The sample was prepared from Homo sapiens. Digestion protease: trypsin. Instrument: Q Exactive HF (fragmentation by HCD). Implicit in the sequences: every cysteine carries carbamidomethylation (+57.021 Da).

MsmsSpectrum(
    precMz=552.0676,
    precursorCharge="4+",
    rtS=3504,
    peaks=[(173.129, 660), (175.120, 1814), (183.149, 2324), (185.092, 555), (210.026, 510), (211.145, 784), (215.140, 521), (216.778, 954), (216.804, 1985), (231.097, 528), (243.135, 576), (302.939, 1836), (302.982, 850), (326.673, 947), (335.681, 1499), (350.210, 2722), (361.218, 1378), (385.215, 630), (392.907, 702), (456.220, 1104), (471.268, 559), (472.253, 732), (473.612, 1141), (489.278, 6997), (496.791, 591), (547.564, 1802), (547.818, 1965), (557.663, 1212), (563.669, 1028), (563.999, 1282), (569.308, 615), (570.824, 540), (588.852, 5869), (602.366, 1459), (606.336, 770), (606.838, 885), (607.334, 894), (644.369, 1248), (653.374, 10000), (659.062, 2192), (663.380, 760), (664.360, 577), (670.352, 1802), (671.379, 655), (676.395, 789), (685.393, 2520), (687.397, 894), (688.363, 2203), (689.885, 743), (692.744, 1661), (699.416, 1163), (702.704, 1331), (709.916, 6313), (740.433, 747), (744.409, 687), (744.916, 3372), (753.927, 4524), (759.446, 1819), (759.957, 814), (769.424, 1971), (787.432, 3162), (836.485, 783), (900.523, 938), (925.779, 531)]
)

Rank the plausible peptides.
ETSRITVLEALRHPIQVSR
ID confidence: 0.99
Runners-up: none

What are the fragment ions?
ion	m/z
y1	175.12
y3	361.22
y4	489.28
y5	602.37
y6	699.42
y6²⁺	350.21
y7	836.49
y8²⁺	496.79
y10²⁺	588.85
y10³⁺	392.91
y11²⁺	653.37
y12²⁺	709.92
y12³⁺	473.61
y13²⁺	759.45
y17³⁺	659.06
y18³⁺	692.74
b2	231.10
b6	688.36
b7	787.43
b8	900.52
b11²⁺	607.33
b12²⁺	685.39
b13²⁺	753.93
y4-H2O	471.27
y4-NH3	472.25
y11-H2O²⁺	644.37
b4-H2O	456.22
b5-H2O	569.31
b6-H2O	670.35
b6-H2O²⁺	335.68
b7-H2O	769.42
b7-H2O²⁺	385.22
b12-H2O²⁺	676.40
b13-H2O²⁺	744.92
prec-H2O⁴⁺	547.56
prec-NH3⁴⁺	547.82
int(PI-CO)	183.15
int(PI)	211.15
int(IT)	215.14
int(LE)	243.14

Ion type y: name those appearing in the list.
y1, y3, y4, y5, y6, y7, y8, y10, y11, y12, y13, y17 and y18.

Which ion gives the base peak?
The m/z 653.374 peak is y11²⁺, meaning the last 11 residues (EALRHPIQVSR), charge 2+.